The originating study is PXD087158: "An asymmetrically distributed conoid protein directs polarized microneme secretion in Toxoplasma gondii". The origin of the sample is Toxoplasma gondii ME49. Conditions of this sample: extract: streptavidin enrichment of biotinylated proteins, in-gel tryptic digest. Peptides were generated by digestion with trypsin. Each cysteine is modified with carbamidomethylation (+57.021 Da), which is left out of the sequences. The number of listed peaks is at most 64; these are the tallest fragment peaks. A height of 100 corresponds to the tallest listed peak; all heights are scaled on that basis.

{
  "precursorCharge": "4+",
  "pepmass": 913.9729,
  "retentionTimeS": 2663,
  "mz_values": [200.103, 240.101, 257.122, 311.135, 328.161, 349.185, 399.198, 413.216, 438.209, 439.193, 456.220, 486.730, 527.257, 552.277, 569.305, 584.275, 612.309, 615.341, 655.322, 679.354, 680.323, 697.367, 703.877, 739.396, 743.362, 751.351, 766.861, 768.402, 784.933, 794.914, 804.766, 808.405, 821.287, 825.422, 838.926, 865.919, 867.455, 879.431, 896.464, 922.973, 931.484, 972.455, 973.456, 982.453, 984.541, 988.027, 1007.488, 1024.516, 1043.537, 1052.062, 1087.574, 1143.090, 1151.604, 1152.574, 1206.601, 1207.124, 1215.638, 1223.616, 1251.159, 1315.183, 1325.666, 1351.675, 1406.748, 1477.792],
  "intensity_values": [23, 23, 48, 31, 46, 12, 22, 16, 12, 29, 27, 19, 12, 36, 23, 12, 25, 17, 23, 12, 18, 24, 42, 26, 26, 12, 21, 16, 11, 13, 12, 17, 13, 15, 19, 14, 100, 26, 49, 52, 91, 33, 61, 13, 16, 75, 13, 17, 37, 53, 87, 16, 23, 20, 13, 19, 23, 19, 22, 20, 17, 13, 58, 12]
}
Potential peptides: {"QQAQLQQAQQAQQAQLQGAQAPSTHQLQAQLQR": "99%"}
Modified residues: none
Formula: C151H250N54O52
Theoretical neutral mass: 3651.8578 Da
Error: +1.3 ppm
Intensity explained: 74%
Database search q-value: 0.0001
From protein: AP2 domain transcription factor AP2XI-3 (AP2XI3, S8ERW4)
Position in protein: 1091-1123
Taxon: Toxoplasma gondii
Matched peaks: y16^2 at 867.46 | y17^2 at 931.48 | y20^2 at 1087.57 | y18^2 at 988.03 | y12 at 1406.75 | y19^2 at 1052.06 | y17-NH3^2 at 922.97 | b8 at 896.46 | b2 at 257.12 | b3 at 328.16 | y12^2 at 703.88 | y19-NH3^2 at 1043.54 | b5-NH3 at 552.28 | b3-NH3 at 311.14 | b4-NH3 at 439.19 | b4 at 456.22 | y13^2 at 739.40 | b8-NH3 at 879.43 | b6 at 697.37 | b2-NH3 at 240.10 | y21^2 at 1151.60 | y22^2 at 1215.64 | int QA at 200.10 | b5 at 569.31 | y23^2 at 1251.16 | int AQQA at 399.20 | b10 at 1152.57 | y24^2 at 1315.18 | b11 at 1223.62 | y22-NH3^2 at 1207.12 | b9 at 1024.52 | y21-NH3^2 at 1143.09 | b7 at 825.42 | b9-NH3 at 1007.49 | y14-NH3^2 at 794.91 | b12 at 1351.68 | y13 at 1477.79 | b4-H2O at 438.21 | b6-H2O at 679.35